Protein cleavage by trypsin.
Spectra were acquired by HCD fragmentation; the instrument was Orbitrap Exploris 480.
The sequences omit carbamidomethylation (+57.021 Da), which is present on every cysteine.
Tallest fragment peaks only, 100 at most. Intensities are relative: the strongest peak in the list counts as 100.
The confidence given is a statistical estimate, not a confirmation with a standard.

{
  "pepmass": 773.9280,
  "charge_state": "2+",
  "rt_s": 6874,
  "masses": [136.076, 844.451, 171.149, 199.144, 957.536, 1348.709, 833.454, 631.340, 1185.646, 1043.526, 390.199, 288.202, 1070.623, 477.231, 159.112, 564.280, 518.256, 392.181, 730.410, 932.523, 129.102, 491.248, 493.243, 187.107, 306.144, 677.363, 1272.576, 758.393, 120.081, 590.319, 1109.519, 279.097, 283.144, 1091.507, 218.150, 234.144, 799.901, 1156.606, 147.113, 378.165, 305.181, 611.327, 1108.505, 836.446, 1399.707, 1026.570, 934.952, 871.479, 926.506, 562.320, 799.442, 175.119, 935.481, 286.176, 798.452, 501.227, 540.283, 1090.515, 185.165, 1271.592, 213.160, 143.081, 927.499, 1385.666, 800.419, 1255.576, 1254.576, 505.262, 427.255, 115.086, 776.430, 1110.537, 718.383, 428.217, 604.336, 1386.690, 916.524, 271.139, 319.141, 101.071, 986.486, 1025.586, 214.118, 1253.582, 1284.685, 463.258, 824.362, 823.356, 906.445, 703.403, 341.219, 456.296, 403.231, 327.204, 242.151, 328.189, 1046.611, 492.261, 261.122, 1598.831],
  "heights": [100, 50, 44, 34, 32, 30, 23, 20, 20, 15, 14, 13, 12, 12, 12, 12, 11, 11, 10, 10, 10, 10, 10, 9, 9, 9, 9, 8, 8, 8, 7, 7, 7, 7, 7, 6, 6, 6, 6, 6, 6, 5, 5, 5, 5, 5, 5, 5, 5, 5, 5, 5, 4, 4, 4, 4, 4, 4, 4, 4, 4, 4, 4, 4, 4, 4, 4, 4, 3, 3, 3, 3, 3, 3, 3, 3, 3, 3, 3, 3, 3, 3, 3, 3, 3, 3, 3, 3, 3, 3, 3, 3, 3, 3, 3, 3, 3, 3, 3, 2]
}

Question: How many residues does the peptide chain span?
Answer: 14 residues.

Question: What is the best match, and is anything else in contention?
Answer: VVYDLINVIQGDAK
Certainty: 99%

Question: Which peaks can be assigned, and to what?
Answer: 101.07 Imm-Q | 129.10 y1-H2O | 136.08 Imm-Y | 147.11 y1 | 171.15 a2 | 185.17 VI-CO internal | 199.14 b2 | 213.16 VI internal | 214.12 NV internal | 218.15 y2 | 242.15 IQ internal | 279.10 YD internal | 327.20 INV internal | 341.22 LIN internal | 378.17 VYD internal | 390.20 y4 | 392.18 YDL internal | 477.23 b4 | 491.25 VYDL internal | 501.23 y5-NH3 | 505.26 YDLI internal | 518.26 y5 | 562.32 a5 | 590.32 b5 | 631.34 y6 | 703.40 b6 | 730.41 y7 | 800.42 b7-NH3 | 844.45 y8 | 957.54 y9 | 1070.62 y10 | 1185.65 y11 | 1348.71 y12
Probable co-eluting peptide: SVVYKEEEGSYLVGVLAGMASK, 3+, precursor 772.73. Ions: 187.11 b2 | 234.14 y2 | 286.18 b3 | 305.18 y3 | 493.24 y5 | 564.28 y6 | 677.36 y7 | 776.43 y8 | 833.45 y9 | 932.52 y10